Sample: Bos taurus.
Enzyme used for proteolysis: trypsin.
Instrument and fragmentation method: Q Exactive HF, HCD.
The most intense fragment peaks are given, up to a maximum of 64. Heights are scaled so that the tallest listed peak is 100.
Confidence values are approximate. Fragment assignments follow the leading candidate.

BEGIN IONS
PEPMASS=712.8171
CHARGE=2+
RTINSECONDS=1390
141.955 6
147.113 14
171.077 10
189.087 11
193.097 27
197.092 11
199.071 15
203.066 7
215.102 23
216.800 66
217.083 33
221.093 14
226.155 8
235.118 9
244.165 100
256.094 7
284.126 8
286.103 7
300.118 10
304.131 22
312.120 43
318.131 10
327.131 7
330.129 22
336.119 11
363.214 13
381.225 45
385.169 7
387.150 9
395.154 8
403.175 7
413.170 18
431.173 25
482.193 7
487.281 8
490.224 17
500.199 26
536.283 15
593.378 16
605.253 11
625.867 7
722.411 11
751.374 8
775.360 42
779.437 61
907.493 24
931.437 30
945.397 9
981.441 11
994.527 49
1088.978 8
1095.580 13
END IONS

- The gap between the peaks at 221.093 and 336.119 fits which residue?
  Difference 115.026, in line with aspartate (D) (residue mass 115.027).

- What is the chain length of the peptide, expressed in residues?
  Peptide length = 15 residues.

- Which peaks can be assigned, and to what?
  147.113: y1 +K | 490.224: y5 | 605.253: y6 +D | 775.360: y8 +GI | 931.437: y10 +GV | 221.093: b2 +GY | 336.119: b3 +D | 193.097: a2

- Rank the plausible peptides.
  GYDSAGVGIDGGNDK, high, 99%

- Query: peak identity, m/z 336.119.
  m/z 336.119 is labelled b3, which refers to the first 3 residues (GYD), charge 1+.

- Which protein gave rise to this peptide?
  Glutamine--fructose-6-phosphate aminotransferase [isomerizing] 1 (GFPT1, A0AAA9STY1), residues 34 to 48.

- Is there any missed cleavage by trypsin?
  No missed cleavages.

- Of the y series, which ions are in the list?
  y1, y5, y6, y8 and y10.